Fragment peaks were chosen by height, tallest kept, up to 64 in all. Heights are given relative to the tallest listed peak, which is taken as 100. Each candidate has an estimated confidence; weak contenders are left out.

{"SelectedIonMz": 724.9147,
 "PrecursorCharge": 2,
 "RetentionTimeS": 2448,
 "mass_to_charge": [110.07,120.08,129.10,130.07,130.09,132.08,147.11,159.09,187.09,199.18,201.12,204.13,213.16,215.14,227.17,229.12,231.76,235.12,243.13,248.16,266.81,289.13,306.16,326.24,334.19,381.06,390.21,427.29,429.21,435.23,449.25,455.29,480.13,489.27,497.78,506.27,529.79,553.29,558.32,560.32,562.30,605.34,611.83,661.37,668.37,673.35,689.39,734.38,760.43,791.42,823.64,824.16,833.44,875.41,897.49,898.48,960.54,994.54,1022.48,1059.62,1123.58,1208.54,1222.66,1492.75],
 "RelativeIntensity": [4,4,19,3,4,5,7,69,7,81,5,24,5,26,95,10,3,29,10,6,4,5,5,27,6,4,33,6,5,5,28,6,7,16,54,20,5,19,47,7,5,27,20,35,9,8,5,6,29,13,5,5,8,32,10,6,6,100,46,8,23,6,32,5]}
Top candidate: IIVEPHVTAVWGK
Match probability: 99%
Other contenders: none
Mods: none | Molecular formula: C69H109N17O17 | Monoisotopic mass: 1447.8187 Da | Share of listed intensity explained: 76% | Backbone bonds with an ion: 12 of 12 | From protein: Nectin-3 (NECTIN3, Q9NQS3) | Protein positions: 60-72 | Observed mass: 1447.815 Da
Matched peaks:
110.07: H immonium
129.10: y_1-H2O+
130.09: y_1-NH3+
147.11: y_1+
159.09: W immonium
199.18: a_2+
201.12: int VT
204.13: y_2+
213.16: int IV
227.17: b_2+
229.12: int VE
235.12: int PH
326.24: b_3+
334.19: int PHV
390.21: y_3+
427.29: a_4+
435.23: int PHVT
449.25: y_8++
455.29: b_4+
489.27: y_4+
497.78: y_9++
506.27: int PHVTA
553.29: y_10-H2O++
560.32: y_5+
562.30: y_10++
605.34: int PHVTAV
611.83: y_11++
661.37: y_6+
668.37: y_12++
689.39: b_6+
760.43: y_7+
897.49: y_8+
960.54: b_9+
994.54: y_9+
1059.62: b_10+
1123.58: y_10+
1222.66: y_11+

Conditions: Species of origin: Homo sapiens. Peptide fragmentation: HCD.